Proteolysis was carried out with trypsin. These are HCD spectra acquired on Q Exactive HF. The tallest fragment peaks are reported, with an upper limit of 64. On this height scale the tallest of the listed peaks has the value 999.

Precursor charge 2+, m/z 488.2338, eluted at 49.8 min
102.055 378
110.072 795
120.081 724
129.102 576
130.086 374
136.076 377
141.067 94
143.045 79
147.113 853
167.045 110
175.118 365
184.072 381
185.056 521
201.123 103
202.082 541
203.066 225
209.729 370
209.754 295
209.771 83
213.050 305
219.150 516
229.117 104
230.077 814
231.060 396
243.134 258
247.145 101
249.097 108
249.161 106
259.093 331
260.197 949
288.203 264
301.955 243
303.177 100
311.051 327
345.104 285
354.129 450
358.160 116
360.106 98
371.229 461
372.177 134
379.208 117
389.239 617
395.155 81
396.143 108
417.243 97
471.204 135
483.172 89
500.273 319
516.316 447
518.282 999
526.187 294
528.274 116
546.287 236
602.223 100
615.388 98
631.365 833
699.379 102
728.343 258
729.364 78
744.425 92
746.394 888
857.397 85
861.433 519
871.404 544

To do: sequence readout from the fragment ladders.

The 2+ precursor at m/z 488.2338 corresponds to a neutral mass of 974.453 Da.

Here is the y series, read from the C-terminus and starting from water plus a proton (19.018):
y1 147.113: +128.095 = K
y2 260.197: +113.084 = L/I
y3 389.239: +129.042 = E
y4 518.282: +129.043 = E
y5 631.365: +113.083 = L/I
y6 746.394: +115.029 = D
MH+ exceeds the last y ion by 229.07, corresponding to possibly D + N (order not shown)

The b ions, taken from the N-terminus, build up from a proton (1.007):
b2 230.077: +229.070 = possibly D + N (order not shown)
b3 345.104: +115.027 = D

So far the sequence reads [gap 229.070]DLEELK, with masses in place of the unread parts. Mass does not tell L from I, so L stands for either.

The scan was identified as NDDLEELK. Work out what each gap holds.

229.070: ND, 229.070 by calculation
Calculated mass 974.456 Da; observed 974.453 Da.

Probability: 90%
Alternative assignments: NDDIEELK, probability 10%
Annotated peaks under the best match: E immonium at 102.055, y(1)-H2O at 129.102, y(1)-NH3 at 130.086, y(1) at 147.113, internal DL-CO at 201.123, a(2) at 202.082, internal DD-CO at 203.066, b(2)-NH3 at 213.050, internal DL at 229.117, b(2) at 230.077, internal DD at 231.060, internal LE at 243.134, internal EE at 259.093, y(2) at 260.197, b(3) at 345.104, internal DLE at 358.160, y(3)-H2O at 371.229, internal LEE at 372.177, y(3) at 389.239, y(4)-H2O at 500.273, y(4) at 518.282, y(5) at 631.365, y(6)-NH3 at 729.364, y(6) at 746.394